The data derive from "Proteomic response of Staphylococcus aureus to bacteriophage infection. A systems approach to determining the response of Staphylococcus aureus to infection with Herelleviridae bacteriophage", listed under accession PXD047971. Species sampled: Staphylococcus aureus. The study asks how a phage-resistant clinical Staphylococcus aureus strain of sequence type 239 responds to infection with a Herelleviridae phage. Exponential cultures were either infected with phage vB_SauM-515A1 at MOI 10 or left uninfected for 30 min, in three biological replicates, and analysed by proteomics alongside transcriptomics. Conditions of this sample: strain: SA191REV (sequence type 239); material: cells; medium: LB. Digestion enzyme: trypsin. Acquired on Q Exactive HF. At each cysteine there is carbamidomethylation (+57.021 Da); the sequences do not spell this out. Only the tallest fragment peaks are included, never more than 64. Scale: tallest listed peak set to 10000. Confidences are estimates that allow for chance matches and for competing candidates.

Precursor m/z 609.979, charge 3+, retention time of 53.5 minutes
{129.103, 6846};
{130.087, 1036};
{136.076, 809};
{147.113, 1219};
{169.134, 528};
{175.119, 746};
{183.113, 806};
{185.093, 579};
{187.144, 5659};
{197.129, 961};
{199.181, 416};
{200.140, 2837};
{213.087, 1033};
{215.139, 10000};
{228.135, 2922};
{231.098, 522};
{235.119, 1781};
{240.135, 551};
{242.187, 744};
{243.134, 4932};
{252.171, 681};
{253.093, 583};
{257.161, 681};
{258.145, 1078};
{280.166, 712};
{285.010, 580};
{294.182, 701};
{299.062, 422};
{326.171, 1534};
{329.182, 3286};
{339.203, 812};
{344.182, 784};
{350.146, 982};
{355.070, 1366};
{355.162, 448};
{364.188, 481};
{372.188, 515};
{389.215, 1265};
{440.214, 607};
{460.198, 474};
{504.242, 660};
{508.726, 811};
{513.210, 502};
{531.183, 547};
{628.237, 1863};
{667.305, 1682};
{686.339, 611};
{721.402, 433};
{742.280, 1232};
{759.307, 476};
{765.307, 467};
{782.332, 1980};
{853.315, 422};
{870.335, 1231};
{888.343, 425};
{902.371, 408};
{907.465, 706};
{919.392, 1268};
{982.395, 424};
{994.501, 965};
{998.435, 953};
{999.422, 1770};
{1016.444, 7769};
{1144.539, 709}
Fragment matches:
129.10,y1-H2O
130.09,y1-NH3
136.08,immonium Y
147.11,y1
200.14,int IN-CO
213.09,int ET-H2O
215.14,a2
228.14,int IN
231.10,int ET
235.12,int PH
242.19,int LK
243.13,b2
253.09,int HD
257.16,y2-H2O
258.15,y2-NH3
326.17,b3-H2O
329.18,int TIN
344.18,b3
350.15,int PHD
372.19,y3-NH3
389.22,y3
460.20,y7++
504.24,y4
508.73,y8++
513.21,int PHDY
531.18,int HDYD
628.24,int PHDYD
667.31,y5
686.34,y11++
742.28,int PHDYDN
765.31,y6-NH3
782.33,y6
902.37,y7-NH3
919.39,y7
998.44,y8-H2O
999.42,y8-NH3
1016.44,y8
1144.54,y9
Candidates, best first:
1. LETINLKPHDYDNQK	confident
Modified residues: none
Share of listed intensity explained: 76%
Bonds covered: 11 of 14
Neutral mass: 1826.915 Da
Order not fixed by the main ion series: L1-E2, N5-L6, N13-Q14